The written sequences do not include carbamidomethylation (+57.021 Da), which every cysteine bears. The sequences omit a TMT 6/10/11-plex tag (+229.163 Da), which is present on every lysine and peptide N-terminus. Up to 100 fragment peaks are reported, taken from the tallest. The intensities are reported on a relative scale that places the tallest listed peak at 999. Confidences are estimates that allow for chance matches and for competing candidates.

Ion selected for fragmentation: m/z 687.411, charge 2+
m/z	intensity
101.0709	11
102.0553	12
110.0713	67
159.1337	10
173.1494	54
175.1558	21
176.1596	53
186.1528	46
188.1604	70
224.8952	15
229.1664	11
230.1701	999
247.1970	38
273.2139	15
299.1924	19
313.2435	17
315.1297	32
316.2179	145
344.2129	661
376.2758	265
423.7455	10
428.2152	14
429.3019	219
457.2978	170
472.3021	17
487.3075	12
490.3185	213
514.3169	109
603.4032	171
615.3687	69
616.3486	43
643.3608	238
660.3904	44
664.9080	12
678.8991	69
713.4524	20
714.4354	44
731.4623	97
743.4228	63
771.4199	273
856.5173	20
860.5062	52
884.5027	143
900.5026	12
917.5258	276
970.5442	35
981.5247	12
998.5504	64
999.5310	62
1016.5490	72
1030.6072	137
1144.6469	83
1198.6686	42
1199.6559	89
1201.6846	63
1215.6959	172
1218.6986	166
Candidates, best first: {"NIGEQLNK": "99%"}
Mods: only the fixed ones; Molecular formula: C54[13C]8H106N14[15N]2O18; Protein: TRAF family member-associated NF-kappa-B activator (TANK, Q92844); Residues: 4-11; Precursor neutral mass: 1372.807 Da
Ion assignments:
101.0709: Q immonium
102.0553: E immonium
230.1701: whole tag
315.1297: internal-GEQ
316.2179: a1
344.2129: b1
376.2758: y1
428.2152: internal-IGEQ
429.3019: a2
457.2978: b2
490.3185: y2
514.3169: b3
603.4032: y3
615.3687: a4
643.3608: b4
678.8991: prec-NH3²⁺
713.4524: y4-H2O
714.4354: y4-NH3
731.4623: y4
743.4228: a5
771.4199: b5
860.5062: y5
884.5027: b6
900.5026: y6-NH3
917.5258: y6
981.5247: b7-NH3
998.5504: b7
1030.6072: y7

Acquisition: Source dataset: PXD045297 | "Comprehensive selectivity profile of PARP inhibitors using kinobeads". Sample origin: Homo sapiens. Recorded for this sample: material: lysate mix of HEK293, K-562, HepG2 cells and placenta; method: kinobeads pull-down, TMT labelled. The digesting enzyme was trypsin.